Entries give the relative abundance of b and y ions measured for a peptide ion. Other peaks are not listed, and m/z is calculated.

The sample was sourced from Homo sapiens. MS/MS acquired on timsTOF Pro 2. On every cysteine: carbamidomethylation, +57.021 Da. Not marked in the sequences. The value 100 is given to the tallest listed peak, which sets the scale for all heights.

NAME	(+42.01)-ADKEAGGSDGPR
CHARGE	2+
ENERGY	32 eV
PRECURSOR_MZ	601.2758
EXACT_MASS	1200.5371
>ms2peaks
329.1932 / 63 = y(3)
486.2195 / 23 = b(4)
557.2566 / 68 = b(5)
588.2736 / 40 = y(6)
645.2951 / 27 = y(7)
671.2995 / 52 = b(7)
716.3322 / 100 = y(8)
758.3315 / 32 = b(8)
845.3748 / 77 = y(9)
873.3585 / 6 = b(9)
973.4697 / 15 = y(10)

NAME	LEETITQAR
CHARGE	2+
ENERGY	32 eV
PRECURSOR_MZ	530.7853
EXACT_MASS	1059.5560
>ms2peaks
372.1765 / 44 = b(3)
374.2146 / 32 = y(3)
473.2242 / 44 = b(4)
475.2623 / 54 = y(4)
588.3464 / 37 = y(5)
689.3940 / 19 = y(6)
818.4366 / 41 = y(7)
947.4792 / 100 = y(8)

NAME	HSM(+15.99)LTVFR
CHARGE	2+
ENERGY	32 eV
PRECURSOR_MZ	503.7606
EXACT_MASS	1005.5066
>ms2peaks
372.1336 / 83 = b(3)
421.2558 / 74 = y(3)
485.2177 / 9 = b(4)
522.3035 / 57 = y(4)
586.2654 / 74 = b(5)
635.3875 / 36 = y(5)
685.3338 / 59 = b(6)
782.4229 / 98 = y(6)
832.4022 / 44 = b(7)
869.4550 / 100 = y(7)

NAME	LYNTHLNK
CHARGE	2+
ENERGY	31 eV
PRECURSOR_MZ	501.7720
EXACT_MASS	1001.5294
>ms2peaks
261.1557 / 35 = y(2)
374.2398 / 100 = y(3)
511.2987 / 93 = y(4)
612.3464 / 69 = y(5)
629.3042 / 46 = b(5)
726.3893 / 100 = y(6)
742.3882 / 36 = b(6)
856.4312 / 15 = b(7)
889.4526 / 54 = y(7)

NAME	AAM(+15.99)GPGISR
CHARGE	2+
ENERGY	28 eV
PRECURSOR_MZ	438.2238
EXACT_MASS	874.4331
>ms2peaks
262.1510 / 36 = y(2)
290.1169 / 24 = b(3)
375.2350 / 33 = y(3)
432.2565 / 21 = y(4)
529.3093 / 53 = y(5)
586.3307 / 100 = y(6)
614.2966 / 23 = b(7)
733.3661 / 42 = y(7)
804.4033 / 28 = y(8)

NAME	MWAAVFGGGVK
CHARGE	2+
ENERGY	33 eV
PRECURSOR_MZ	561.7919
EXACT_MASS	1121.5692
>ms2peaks
360.2242 / 19 = y(4)
389.1642 / 62 = b(3)
417.2456 / 60 = y(5)
559.2697 / 27 = b(5)
564.3140 / 59 = y(6)
663.3824 / 88 = y(7)
734.4196 / 60 = y(8)
805.4567 / 100 = y(9)
991.5359 / 31 = y(10)

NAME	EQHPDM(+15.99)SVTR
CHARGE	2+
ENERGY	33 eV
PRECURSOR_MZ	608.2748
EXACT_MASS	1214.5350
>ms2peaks
276.1666 / 33 = y(2)
395.1674 / 38 = b(3)
462.2671 / 14 = y(4)
607.2471 / 3 = b(5)
609.3025 / 16 = y(5)
724.3294 / 11 = y(6)
821.3822 / 100 = y(7)
841.3145 / 17 = b(7)
940.3829 / 15 = b(8)
958.4411 / 26 = y(8)
1041.4305 / 13 = b(9)

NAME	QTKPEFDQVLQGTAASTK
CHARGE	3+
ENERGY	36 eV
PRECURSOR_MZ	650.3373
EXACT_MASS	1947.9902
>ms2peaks
248.1605 / 60 = y(2)
335.1925 / 48 = y(3)
382.2009 / 75 = y(8)^2
406.2296 / 37 = y(4)
455.2613 / 16 = b(4)
477.2668 / 44 = y(5)
487.7325 / 48 = b(8)^2
578.3144 / 31 = y(6)
635.3359 / 83 = y(7)
686.3488 / 43 = b(12)^2
731.3723 / 43 = b(6)
763.3945 / 100 = y(8)
846.3992 / 32 = b(7)
860.4492 / 16 = y(16)^2
876.4785 / 56 = y(9)
974.4578 / 58 = b(8)
975.5469 / 45 = y(10)
1073.5262 / 11 = b(9)
1103.6055 / 25 = y(11)
1186.6102 / 5 = b(10)